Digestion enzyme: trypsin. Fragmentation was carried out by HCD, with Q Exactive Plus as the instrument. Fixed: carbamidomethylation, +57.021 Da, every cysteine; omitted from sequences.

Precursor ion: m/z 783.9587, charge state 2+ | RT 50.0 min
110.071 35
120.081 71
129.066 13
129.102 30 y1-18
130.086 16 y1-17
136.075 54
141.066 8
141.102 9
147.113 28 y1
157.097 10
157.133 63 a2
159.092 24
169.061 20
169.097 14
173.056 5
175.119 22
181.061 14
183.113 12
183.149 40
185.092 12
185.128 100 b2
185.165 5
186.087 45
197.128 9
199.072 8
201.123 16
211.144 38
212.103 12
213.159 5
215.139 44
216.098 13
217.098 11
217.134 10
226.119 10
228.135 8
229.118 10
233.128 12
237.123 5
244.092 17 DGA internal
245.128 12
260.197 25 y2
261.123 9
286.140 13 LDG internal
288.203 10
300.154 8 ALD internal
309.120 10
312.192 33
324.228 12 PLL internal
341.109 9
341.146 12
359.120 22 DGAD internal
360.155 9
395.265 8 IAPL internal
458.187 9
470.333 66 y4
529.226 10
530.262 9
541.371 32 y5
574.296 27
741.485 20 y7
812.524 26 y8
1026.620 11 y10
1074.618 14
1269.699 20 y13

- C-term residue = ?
  Lysine, written K.

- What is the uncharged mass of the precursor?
  Evaluating 2 × (m/z − 1.00728) gives 1565.903 Da.

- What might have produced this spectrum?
  IALDGADVASIAPLLK - confident